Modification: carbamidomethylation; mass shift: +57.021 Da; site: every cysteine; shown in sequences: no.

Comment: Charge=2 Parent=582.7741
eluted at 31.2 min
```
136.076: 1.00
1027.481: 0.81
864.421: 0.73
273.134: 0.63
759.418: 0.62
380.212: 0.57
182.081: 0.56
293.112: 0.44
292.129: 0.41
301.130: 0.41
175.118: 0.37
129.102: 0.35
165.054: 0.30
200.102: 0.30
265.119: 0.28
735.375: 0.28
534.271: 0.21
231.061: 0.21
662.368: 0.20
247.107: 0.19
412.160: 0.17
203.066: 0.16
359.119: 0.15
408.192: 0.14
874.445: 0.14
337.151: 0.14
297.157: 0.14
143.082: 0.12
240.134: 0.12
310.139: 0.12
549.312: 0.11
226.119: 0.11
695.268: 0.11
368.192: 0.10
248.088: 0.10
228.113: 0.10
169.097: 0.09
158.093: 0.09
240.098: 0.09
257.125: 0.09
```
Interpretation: HYEGEQFVR
Match probability: 0.99
Molecular formula: C52H73N15O16 | Precursor mass error: -2.0 ppm | Bond coverage: 5 of 8 | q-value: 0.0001 | Protein: N-acetyl-gamma-glutamyl-phosphate reductase (argC1, Q1LS42) | Position in protein: 255-263 | Order taken from the database: G4-E5, Q6-V8
Peaks accounted for:
```
136.076: 1.00 = imm(Y)
1027.481: 0.81 = y8
864.421: 0.73 = y7
273.134: 0.63 = a2
759.418: 0.62 = ?
380.212: 0.57 = ?
182.081: 0.56 = ?
293.112: 0.44 = internal YE
292.129: 0.41 = ?
301.130: 0.41 = b2
175.118: 0.37 = y1
129.102: 0.35 = ?
165.054: 0.30 = ?
200.102: 0.30 = ?
265.119: 0.28 = internal YE-CO
735.375: 0.28 = y6
534.271: 0.21 = ?
231.061: 0.21 = ?
662.368: 0.20 = ?
247.107: 0.19 = ?
412.160: 0.17 = b3-H2O
203.066: 0.16 = ?
359.119: 0.15 = ?
408.192: 0.14 = ?
874.445: 0.14 = ?
337.151: 0.14 = ?
297.157: 0.14 = ?
143.082: 0.12 = ?
240.134: 0.12 = ?
310.139: 0.12 = ?
549.312: 0.11 = y4
226.119: 0.11 = ?
695.268: 0.11 = ?
368.192: 0.10 = y6++
248.088: 0.10 = ?
228.113: 0.10 = ?
169.097: 0.09 = ?
158.093: 0.09 = y1-NH3
240.098: 0.09 = ?
257.125: 0.09 = ?
```

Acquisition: The sample was prepared from Cupriavidus metallidurans CH34. Recorded for this sample: medium: Tris-buffered mineral salt medium with sodium gluconate. Enzyme: trypsin. The instrument was Orbitrap Exploris 480, and the fragmentation method was HCD.